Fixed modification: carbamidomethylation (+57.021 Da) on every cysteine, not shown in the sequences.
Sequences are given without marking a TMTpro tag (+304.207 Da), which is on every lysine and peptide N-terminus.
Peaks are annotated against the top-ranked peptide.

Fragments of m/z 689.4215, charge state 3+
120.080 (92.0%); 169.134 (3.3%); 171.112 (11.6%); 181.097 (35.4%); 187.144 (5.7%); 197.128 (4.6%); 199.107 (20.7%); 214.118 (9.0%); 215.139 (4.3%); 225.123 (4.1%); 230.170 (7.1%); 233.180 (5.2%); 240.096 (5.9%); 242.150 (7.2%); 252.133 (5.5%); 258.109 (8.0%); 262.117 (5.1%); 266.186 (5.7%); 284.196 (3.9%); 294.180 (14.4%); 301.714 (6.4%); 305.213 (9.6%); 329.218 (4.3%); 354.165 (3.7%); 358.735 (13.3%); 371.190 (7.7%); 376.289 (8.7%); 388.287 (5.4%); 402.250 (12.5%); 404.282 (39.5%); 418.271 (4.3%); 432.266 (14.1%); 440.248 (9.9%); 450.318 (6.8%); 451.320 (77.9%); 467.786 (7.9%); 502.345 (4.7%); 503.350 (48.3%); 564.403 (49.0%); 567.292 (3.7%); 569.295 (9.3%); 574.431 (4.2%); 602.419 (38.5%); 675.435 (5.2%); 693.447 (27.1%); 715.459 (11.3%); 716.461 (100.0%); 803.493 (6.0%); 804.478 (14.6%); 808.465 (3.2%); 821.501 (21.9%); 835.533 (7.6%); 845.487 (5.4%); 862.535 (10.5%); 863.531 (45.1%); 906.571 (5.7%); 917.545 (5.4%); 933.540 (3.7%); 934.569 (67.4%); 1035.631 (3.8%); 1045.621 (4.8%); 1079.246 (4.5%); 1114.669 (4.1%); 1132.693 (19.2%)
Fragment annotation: 120.080 immonium F, 171.112 internal PT-28, 181.097 internal PT-18, 187.144 internal TI-28, 197.128 internal TI-18, 199.107 internal PT, 214.118 internal VN, 215.139 internal TI, 240.096 internal QE-18, 242.150 internal IQ, 258.109 internal QE, 262.117 internal NF, 305.213 intact tag, 371.190 internal IQE, 376.289 a(1), 402.250 y(4)-18^2+, 404.282 b(1), 440.248 internal PTIQ, 451.320 y(1), 503.350 b(2), 564.403 y(2), 569.295 internal PTIQE, 602.419 b(3), 675.435 y(3)-18, 693.447 y(3), 716.461 b(4), 803.493 y(4)-18, 804.478 y(4)-17, 821.501 y(4), 835.533 a(5), 863.531 b(5), 906.571 a(6), 917.545 b(6)-17, 934.569 b(6), 1035.631 y(6), 1132.693 y(7)
Proposed peptide: VVVNFAPTIQEIK (prob. 0.99)
Calculated monoisotopic mass: 2065.2433 Da

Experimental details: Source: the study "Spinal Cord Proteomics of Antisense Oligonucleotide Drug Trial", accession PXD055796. Organism: Homo sapiens. The sample: run type: fraction series; material: spinal cord tissue; extract: high-pH reversed-phase peptide fraction; fraction: 23. Peptides were generated by digestion with trypsin. Measured on Orbitrap Astral (HCD).